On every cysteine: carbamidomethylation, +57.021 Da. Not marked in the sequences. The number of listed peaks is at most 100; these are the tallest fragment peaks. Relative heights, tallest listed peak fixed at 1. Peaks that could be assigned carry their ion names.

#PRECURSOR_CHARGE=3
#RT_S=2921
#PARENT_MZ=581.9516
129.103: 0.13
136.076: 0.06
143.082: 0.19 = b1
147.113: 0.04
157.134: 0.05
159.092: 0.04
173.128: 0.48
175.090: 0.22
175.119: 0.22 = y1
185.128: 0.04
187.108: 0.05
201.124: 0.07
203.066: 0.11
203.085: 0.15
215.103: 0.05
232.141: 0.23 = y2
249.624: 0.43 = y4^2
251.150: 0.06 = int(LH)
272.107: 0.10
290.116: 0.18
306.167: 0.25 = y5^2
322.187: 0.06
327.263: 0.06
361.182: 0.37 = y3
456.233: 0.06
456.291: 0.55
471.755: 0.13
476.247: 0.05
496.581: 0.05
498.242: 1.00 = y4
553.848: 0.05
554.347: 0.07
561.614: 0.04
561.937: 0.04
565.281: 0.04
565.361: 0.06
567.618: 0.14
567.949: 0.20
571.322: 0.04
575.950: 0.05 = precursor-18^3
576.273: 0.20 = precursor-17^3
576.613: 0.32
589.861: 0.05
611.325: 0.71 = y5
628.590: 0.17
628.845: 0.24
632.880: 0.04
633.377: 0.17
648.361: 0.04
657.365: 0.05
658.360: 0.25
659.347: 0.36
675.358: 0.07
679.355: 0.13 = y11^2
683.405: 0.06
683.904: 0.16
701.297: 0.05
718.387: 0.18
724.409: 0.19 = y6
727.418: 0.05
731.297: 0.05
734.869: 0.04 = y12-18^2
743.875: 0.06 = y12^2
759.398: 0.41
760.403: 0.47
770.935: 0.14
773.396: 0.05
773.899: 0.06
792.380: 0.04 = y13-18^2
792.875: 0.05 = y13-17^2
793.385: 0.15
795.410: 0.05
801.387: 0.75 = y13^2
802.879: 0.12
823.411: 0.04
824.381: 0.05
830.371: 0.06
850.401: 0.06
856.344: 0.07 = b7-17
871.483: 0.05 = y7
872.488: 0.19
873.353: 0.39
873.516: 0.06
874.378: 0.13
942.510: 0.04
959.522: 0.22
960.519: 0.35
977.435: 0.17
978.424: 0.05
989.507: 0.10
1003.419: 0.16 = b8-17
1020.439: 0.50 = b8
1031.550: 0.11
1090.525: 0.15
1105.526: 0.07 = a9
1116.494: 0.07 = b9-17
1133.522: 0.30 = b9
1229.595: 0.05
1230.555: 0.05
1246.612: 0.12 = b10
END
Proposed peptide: [Carbamyl]-VDENRSEFLLHEGR, 99%
Modifications: carbamylation on the N-terminus | Chemical formula: C73H114N24O26 | Backbone bonds with an ion: 10 of 13 | Protein match: AT-rich interactive domain-containing protein 1B (ARID1B, Q8NFD5) | Residues: 2278-2291 | Protein's organism: Homo sapiens | Order taken from the database: N4-E7

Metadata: Species: Homo sapiens. Sample details: strain: U2OS; treatment: untreated; time: 0 h; extract: His10-SUMO-2 conjugate purification (denaturing). The peptides result from digestion with trypsin. The peptide ions were fragmented by HCD.